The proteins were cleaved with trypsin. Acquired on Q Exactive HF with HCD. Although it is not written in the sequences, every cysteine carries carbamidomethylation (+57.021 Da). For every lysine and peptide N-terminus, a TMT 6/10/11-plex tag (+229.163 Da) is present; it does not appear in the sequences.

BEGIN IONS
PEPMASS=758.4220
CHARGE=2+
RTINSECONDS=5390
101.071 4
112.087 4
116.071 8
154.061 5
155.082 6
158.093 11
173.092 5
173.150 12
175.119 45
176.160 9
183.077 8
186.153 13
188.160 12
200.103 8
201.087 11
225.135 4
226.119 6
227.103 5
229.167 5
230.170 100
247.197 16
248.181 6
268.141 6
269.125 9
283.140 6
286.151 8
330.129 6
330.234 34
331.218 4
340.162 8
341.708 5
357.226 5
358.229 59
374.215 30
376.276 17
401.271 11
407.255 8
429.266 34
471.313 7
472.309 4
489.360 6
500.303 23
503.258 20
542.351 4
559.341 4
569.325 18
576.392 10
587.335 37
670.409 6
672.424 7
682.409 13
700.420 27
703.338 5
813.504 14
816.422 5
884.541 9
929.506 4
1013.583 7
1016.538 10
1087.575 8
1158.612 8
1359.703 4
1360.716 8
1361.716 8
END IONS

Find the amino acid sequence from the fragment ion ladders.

Charge 2+ and m/z 758.4220 put the neutral mass of the precursor at 1514.829 Da.

y series, read from the C-terminus, beginning at water plus a proton (19.018):
y1 175.119: +156.101 = R
y3 374.215: +199.096 = perhaps A + Q (order unknown)
y4 503.258: +129.043 = E
y6 703.338: +200.080 = perhaps A + E (order unknown)
y7 816.422: +113.084 = L/I
y8 929.506: +113.084 = L/I
y9 1016.538: +87.032 = S
y10 1087.575: +71.037 = A
y11 1158.612: +71.037 = A
Last y ion to MH+: 357.22 = Q with the terminal +229.16

Series: b; read from: N-terminus; start: a proton (1.007):
b1 358.229: +357.222 = Q with the terminal +229.16
b2 429.266: +71.037 = A
b3 500.303: +71.037 = A
b4 587.335: +87.032 = S
b5 700.420: +113.085 = L/I
b6 813.504: +113.084 = L/I
b7 884.541: +71.037 = A
b8 1013.583: +129.042 = E

Reading, N- to C-terminus: QAASLLAEE{199.096}R (unresolved stretches are given as masses). Mass does not tell L from I, so L stands for either.

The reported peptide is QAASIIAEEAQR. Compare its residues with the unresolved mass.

199.096 = AQ (calculated 199.096)
The peptide's calculated mass is 1514.826 Da.

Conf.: confident
Explained peaks:
immonium Q 101.071
immonium R-17 112.087
y(1)-17 158.093
internal AE-28 173.092
y(1) 175.119
internal AE-18 183.077
internal AQ 200.103
internal AE 201.087
whole tag 230.170
y(2)-17 286.151
internal AEE 330.129
a(1) 330.234
b(1) 358.229
y(3) 374.215
a(2) 401.271
b(2) 429.266
a(3) 472.309
b(3) 500.303
y(4) 503.258
a(4) 559.341
b(4)-18 569.325
b(4) 587.335
a(5) 672.424
b(5)-18 682.409
b(5) 700.420
y(6) 703.338
b(6) 813.504
y(7) 816.422
b(7) 884.541
y(8) 929.506
b(8) 1013.583
y(9) 1016.538
y(10) 1087.575
y(11) 1158.612